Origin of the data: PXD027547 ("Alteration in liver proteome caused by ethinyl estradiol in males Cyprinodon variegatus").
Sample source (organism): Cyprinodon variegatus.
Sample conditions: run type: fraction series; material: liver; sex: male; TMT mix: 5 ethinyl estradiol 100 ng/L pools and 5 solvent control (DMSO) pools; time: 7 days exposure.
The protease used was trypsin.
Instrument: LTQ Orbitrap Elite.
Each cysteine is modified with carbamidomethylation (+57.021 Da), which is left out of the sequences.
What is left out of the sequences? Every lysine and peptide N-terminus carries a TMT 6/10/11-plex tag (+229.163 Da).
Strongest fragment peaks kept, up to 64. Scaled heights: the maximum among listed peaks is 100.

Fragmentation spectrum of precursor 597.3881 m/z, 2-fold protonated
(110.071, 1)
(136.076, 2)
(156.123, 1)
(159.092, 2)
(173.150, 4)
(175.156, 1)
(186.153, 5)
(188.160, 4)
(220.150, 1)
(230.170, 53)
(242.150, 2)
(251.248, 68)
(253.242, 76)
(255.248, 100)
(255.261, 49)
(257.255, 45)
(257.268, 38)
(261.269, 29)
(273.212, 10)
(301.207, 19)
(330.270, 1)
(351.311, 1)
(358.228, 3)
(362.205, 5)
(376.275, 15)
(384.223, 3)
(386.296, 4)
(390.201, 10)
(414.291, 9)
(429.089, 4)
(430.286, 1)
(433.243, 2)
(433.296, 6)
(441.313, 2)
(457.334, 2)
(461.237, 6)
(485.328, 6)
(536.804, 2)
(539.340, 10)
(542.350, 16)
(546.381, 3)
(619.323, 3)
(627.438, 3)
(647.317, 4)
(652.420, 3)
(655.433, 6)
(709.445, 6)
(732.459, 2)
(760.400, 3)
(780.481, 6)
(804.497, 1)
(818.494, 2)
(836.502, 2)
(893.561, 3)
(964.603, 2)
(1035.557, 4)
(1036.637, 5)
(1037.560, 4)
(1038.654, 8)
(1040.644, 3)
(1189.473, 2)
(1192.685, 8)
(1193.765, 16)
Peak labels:
y1 376.28
y2 539.34
y3 652.42
y4 709.45
y5 780.48
y6 893.56
b1 301.21
b2 414.29
b3 485.33
b4 542.35
b5 655.43
b6 818.49
a1 273.21
a2 386.30
a3 457.33
a5 627.44
precursor 1193.77
Imm-Y 136.08
cleaved tag 230.17
Rank 1: ALAGIYK (0.99)
Calculated mass: 1192.7585 Da
Mass error: +2.6 ppm
Matched intensity: 27%
Cleavages seen: 6 of 6
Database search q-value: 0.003
From protein: Uncharacterized protein (A0A3Q2DEI6)
Residues: 263-269
Organism: Cyprinodon variegatus
Stretches of unproven order: none